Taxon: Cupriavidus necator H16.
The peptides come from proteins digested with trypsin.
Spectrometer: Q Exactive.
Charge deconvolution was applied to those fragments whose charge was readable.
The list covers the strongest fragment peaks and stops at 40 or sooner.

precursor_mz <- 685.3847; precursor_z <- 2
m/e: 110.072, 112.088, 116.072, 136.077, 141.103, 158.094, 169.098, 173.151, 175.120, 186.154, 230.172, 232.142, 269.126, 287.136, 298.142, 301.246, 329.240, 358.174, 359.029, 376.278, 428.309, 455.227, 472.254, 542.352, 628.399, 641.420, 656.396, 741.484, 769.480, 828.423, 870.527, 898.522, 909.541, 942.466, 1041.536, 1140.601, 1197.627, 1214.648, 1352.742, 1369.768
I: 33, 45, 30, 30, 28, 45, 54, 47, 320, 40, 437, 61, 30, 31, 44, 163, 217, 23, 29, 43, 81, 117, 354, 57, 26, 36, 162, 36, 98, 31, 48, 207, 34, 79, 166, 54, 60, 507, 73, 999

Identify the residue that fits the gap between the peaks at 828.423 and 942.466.
gap=114.043; residue=asparagine (N); residue mass=114.043

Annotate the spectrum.
- y1, 175.120
- y4, 472.254
- y7, 828.423
- y8, 942.466
- y9, 1041.536
- b1, 329.240
- b2, 428.309
- b3, 542.352
- b4, 656.396
- b5, 769.480
- b6, 898.522
- y1-NH3, 158.094
- y2-NH3, 287.136
- y3-NH3, 358.174
- y4-NH3, 455.227
- a1, 301.246
- a4, 628.399
- a5, 741.484
- a6, 870.527
- p, 1369.768
- internal-PA-CO, 141.103
- internal-PA, 169.098
- internal-EPA, 298.142
- R-NH3 immonium, 112.088
- cleaved tag, 230.172

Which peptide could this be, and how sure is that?
(+229.16)-VVNNLEPAER - 99%

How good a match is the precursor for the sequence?
By calculation the m/z is 685.3855, which means an error of -1.1 ppm.